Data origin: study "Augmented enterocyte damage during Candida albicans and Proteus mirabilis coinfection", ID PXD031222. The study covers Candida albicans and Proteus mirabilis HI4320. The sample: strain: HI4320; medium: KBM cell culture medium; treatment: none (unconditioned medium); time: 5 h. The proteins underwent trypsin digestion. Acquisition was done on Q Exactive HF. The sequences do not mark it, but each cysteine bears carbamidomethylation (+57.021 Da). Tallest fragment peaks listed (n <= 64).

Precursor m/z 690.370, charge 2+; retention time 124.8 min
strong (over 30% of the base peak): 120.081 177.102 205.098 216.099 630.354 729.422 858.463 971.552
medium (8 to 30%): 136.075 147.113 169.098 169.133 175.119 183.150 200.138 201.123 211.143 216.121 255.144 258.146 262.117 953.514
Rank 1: GFGFIEVGTVTPR 99%
Calculated monoisotopic mass: 1378.7245 Da
Intensity explained: 69%
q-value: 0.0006
Protein's organism: Proteus mirabilis
Measured neutral mass: 1378.725 Da
Order taken from the database: G1-F2, G8-P12
Fragment matches: 120.08 = imm. F, 175.12 = y1, 177.10 = a2, 201.12 = internal-TV, 205.10 = b2, 255.14 = y2-NH3, 258.15 = internal-VGT, 262.12 = b3, 630.35 = y6, 729.42 = y7, 858.46 = y8, 971.55 = y9